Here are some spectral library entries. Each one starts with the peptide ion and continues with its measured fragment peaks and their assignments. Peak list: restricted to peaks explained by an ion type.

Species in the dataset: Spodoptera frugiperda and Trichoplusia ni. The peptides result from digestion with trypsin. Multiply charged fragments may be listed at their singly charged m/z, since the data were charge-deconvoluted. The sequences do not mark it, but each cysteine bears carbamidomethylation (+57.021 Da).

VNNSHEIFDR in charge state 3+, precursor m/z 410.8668
110.071/65 [immonium H]
112.087/6 [immonium R-17]
120.081/25 [immonium F]
158.092/11 [y1-17]
175.119/100 [y1]
197.092/6 [b2-17]
214.118/7 [b2]
225.098/17 [int. SH]
229.093/18 [int. NN]
267.109/13 [int. HE]
290.146/12 [y2]
354.140/7 [int. SHE]
420.187/8 [y3-17]
437.213/39 [y3]
550.299/55 [y4]
566.266/5 [y9^2]
661.331/15 [y5-18]
679.340/75 [y5]
816.398/71 [y6]
885.419/11 [y7-18]
903.430/31 [y7]
1000.450/7 [y8-17]
1114.488/20 [y9-17]
Probability: 99%

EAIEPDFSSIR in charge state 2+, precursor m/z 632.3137
120.081/17 [immonium F]
157.134/5 [int. AI-28]
173.092/17 [a2]
173.128/7 [int. SI-28]
175.119/17 [y1]
183.077/12 [b2-18]
185.092/3 [int. PD-28]
185.128/4 [int. AI]
201.087/42 [b2]
201.123/4 [int. SI]
213.087/7 [int. PD]
215.139/9 [int. IE-28]
235.108/3 [int. FS]
243.134/11 [int. IE]
288.203/5 [y2]
296.161/9 [b3-18]
314.171/9 [b3]
375.235/5 [y3]
462.267/11 [y4]
609.336/40 [y5]
724.362/13 [y6]
803.405/3 [y7-18]
804.390/4 [y7-17]
821.415/100 [y7]
932.446/8 [y8-18]
950.456/20 [y8]
1063.540/5 [y9]
Probability: 99%